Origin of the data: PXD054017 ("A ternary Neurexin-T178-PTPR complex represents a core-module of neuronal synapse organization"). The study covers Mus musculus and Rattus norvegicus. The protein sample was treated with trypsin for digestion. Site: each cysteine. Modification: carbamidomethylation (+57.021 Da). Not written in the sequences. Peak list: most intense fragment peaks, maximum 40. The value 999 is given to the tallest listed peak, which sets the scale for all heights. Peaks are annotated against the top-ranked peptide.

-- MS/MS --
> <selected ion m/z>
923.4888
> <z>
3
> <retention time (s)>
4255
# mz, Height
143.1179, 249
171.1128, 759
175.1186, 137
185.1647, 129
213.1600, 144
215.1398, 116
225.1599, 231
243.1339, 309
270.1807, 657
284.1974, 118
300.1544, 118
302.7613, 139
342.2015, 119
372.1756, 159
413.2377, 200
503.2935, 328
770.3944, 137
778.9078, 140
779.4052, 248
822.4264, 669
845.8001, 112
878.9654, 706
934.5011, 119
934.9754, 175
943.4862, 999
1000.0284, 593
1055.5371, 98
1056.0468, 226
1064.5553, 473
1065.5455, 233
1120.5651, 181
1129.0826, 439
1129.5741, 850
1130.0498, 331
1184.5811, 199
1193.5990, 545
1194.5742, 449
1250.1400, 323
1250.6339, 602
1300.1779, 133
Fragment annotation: 143.1179 a2, 171.1128 b2, 175.1186 y1, 185.1647 VL-CO internal, 213.1600 VL internal, 215.1398 LE-CO internal, 243.1339 LE internal, 270.1807 b3, 284.1974 AVL internal, 342.2015 VLE internal, 372.1756 LEE internal, 413.2377 AVLE internal, 503.2935 y4, 770.3944 b7, 778.9078 y13++, 779.4052 y13++ 13C, 822.4264 y14++, 878.9654 y15++, 934.9754 y16-NH3++, 943.4862 y16++, 1000.0284 y17++, 1055.5371 y18-H2O++, 1056.0468 y18-NH3++, 1064.5553 y18++, 1120.5651 y19-NH3++, 1129.0826 y19++, 1184.5811 y20-H2O++, 1193.5990 y20++, 1250.1400 y21++, 1250.6339 y21++ 13C
Suggested sequence: VAVLEEELELSNQEALNLRDQLSR, probability 0.99
Elemental formula: C117H198N34O43
Theoretical neutral mass: 2767.4352 Da
Error: +3.4 ppm
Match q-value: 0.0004
Neutral mass: 2767.445 Da
Residues whose order the peaks leave open: V1-A2, N12-D20, Q21-S23